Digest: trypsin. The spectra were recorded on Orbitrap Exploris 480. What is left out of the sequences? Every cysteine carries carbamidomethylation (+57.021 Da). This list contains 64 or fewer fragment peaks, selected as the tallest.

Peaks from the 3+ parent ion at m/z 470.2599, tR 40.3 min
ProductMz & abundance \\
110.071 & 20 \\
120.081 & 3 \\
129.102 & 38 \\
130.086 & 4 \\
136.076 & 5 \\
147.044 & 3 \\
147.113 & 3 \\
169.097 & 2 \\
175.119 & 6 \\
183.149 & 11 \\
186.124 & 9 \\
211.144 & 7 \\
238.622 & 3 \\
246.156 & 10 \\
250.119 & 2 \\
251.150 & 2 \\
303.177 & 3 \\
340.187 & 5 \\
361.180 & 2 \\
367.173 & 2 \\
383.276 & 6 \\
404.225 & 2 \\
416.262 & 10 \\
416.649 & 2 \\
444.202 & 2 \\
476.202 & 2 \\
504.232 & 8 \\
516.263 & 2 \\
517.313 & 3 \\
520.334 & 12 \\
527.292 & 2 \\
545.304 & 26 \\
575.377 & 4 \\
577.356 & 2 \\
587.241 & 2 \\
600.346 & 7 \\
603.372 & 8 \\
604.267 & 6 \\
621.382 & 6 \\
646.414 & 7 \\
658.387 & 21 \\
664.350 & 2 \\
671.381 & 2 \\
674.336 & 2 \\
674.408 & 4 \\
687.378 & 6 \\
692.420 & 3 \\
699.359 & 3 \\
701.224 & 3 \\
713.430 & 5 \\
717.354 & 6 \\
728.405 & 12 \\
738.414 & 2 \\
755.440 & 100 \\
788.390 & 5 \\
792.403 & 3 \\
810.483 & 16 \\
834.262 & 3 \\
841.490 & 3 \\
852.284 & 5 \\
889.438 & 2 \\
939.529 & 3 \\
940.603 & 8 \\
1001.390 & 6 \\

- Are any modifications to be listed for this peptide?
  No reportable modification.

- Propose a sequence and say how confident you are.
  RIIHTALQDDAR, probability 99%

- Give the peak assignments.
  [(110.071, "H immonium"), (175.119, "y1"), (246.156, "y2"), (361.180, "y3"), (383.276, "b3"), (520.334, "b4"), (587.241, "y5-NH3"), (603.372, "b5-H2O"), (604.267, "y5"), (621.382, "b5"), (674.408, "b6-H2O"), (692.420, "b6"), (717.354, "y6"), (788.390, "y7"), (889.438, "y8")]
Likely interfering peptide: GKPLEIAGR [z=2] - b2 186.124, y3 303.177, y4 416.262, y5 545.304, y6 658.387, y7 755.440